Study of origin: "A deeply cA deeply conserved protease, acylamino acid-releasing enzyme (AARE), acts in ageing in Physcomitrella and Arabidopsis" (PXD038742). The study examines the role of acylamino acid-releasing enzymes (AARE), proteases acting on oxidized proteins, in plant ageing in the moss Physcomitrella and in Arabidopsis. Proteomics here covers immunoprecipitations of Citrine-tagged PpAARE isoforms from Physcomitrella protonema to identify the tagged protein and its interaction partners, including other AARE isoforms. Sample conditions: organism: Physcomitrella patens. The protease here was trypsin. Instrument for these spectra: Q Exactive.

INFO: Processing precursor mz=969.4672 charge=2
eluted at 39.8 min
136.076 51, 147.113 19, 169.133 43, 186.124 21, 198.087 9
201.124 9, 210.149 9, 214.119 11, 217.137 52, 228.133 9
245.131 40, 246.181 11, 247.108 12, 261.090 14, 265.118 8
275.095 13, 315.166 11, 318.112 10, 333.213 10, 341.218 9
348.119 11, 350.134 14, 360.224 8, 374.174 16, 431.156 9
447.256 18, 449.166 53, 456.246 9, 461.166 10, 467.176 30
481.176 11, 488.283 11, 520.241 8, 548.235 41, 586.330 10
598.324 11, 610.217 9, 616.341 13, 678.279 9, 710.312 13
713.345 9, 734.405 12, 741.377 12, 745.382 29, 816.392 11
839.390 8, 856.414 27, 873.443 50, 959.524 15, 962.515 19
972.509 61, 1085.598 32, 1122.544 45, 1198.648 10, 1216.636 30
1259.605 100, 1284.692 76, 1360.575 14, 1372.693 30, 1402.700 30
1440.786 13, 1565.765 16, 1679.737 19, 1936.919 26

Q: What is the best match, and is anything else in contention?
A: DSYTVIHC(+57.02)DLSSLNSVK
Estimated probability: 99%

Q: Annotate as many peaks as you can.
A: [(1259.605, "y11"), (449.166, "b4-H2O"), (136.076, "Y immonium"), (1122.544, "y10"), (548.235, "b5-H2O"), (467.176, "b4"), (1372.693, "y12"), (962.515, "y9"), (147.113, "y1"), (447.256, "y4"), (1360.575, "b12-H2O"), (734.405, "y7"), (816.392, "b7"), (348.119, "b3-H2O"), (315.166, "internal SLN"), (246.181, "y2"), (333.213, "y3")]
Probably mixed in: LMEYGEMLVQEQQNVK/2 at m/z 969.97, with b2 245.131, y3 360.224, b3 374.174, y4 488.283, y5 616.341, y6 745.382, y7 873.443, y8 972.509, y9 1085.598, y10 1216.636, y12 1402.700, y13 1565.765